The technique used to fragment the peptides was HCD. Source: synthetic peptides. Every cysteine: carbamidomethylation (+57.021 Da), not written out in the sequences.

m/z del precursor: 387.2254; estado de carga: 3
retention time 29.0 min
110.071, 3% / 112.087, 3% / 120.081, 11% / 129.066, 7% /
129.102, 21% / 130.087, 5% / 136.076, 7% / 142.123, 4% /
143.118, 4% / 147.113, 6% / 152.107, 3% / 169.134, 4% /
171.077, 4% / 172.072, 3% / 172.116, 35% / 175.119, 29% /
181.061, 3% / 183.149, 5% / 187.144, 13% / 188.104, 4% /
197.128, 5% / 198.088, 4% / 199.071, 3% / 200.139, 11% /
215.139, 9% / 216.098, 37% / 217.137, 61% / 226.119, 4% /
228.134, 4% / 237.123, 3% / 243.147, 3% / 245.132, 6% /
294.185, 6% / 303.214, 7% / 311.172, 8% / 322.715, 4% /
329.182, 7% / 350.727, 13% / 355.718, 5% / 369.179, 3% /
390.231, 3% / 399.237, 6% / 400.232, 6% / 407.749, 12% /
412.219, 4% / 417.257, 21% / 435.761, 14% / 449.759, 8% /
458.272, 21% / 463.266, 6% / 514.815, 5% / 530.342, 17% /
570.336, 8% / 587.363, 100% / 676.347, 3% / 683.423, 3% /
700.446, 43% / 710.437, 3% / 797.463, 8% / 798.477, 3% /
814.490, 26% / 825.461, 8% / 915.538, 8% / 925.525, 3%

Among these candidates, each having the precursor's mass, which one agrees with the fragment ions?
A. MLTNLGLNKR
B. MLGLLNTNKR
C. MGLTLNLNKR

Candidate A. The counts of b and y ions that match are 14 for A, 7 for B and 5 for C.

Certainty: 99%
Peaks accounted for: R-NH3 immonium = 112.087; y1 = 175.119; int. LT-CO = 187.144; int. TN-CO = 188.104; int. LT-H2O = 197.128; int. TN-H2O = 198.088; int. NL-CO = 200.139; int. LT = 215.139; int. TN = 216.098; a2 = 217.137; int. NL = 228.134; int. NK = 243.147; b2 = 245.132; y5(2+) = 294.185; y2 = 303.214; int. LTN-H2O = 311.172; int. LTN = 329.182; y6(2+) = 350.727; y7-NH3(2+) = 399.237; y3-NH3 = 400.232; y7(2+) = 407.749; y3 = 417.257; y8-NH3(2+) = 449.759; y8(2+) = 458.272; y9(2+) = 514.815; y4 = 530.342; y5-NH3 = 570.336; y5 = 587.363; y6-NH3 = 683.423; y6 = 700.446; y7-NH3 = 797.463; y7 = 814.490; y8 = 915.538